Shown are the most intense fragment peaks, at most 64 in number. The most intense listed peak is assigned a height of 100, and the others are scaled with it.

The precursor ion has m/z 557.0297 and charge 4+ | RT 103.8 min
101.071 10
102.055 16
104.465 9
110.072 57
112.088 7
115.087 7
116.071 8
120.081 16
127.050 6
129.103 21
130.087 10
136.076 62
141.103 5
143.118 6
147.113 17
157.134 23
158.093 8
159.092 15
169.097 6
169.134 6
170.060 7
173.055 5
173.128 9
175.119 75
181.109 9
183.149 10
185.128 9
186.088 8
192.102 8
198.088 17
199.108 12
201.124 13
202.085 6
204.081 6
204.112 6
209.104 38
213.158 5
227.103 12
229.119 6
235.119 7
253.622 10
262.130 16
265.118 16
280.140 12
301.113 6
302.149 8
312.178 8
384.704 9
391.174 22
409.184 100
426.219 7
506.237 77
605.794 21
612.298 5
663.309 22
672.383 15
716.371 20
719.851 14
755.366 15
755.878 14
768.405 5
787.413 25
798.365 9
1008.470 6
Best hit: HAAEPPLALDGQAADRWNHR
Conf.: 99%
Share of listed intensity explained: 70%
Cleavages seen: 14 of 19
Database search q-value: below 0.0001
Organism: Bordetella bronchiseptica
Observed mass: 2224.090 Da
Order taken from the database: H1-A2, G11-D15
Annotated peaks: {"409.18": "b4", "506.24": "b5", "175.12": "y1", "110.07": "imm. H", "209.10": "b2", "787.41": "b8", "157.13": "internal-LA-CO", "391.17": "b4-H2O", "663.31": "y11^2+", "605.79": "y10^2+", "716.37": "b7", "262.13": "b3-H2O", "102.06": "imm. E", "159.09": "imm. W", "755.37": "y13^2+", "719.85": "y12^2+", "201.12": "internal-LD-CO", "280.14": "b3", "199.11": "internal-EP-CO", "227.10": "internal-EP", "101.07": "imm. Q", "253.62": "b5^2+", "185.13": "internal-LA", "384.70": "y5^2+", "181.11": "a2", "158.09": "y1-NH3", "312.18": "y2", "302.15": "b6^2+", "186.09": "internal-GQ", "112.09": "imm. R-NH3", "426.22": "y3", "229.12": "internal-LD", "301.11": "internal-DGQ", "1008.47": "y8-NH3", "768.41": "y5", "612.30": "y4", "173.06": "internal-DG"}

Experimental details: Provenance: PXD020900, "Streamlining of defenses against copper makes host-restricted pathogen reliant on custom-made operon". Derived from Bordetella bronchiseptica. Experimental condition: material: cells; medium: Stainer-Scholte medium. The enzyme used for digestion was trypsin. MS/MS acquired on Q Exactive.